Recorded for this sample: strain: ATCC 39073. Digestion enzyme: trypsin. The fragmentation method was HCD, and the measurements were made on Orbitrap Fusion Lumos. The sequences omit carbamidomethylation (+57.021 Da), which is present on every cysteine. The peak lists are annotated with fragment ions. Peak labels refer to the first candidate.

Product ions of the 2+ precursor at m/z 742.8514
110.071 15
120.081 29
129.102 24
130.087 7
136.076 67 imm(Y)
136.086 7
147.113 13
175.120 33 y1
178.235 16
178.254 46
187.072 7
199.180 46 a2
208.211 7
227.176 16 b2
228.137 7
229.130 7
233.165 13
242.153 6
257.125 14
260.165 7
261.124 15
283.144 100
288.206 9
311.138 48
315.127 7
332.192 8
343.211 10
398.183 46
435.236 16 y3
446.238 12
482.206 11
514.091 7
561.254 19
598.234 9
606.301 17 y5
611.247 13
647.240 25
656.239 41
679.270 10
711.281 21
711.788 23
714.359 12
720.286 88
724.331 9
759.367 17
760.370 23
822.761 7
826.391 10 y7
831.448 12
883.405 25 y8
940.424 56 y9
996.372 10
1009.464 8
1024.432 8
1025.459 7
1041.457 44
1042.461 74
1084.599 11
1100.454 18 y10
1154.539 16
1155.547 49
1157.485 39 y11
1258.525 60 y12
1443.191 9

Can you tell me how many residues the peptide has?
Number of residues: 14.

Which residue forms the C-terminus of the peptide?
Residue: arginine (R).

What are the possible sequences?
LITGCGGGYGNPYR 99%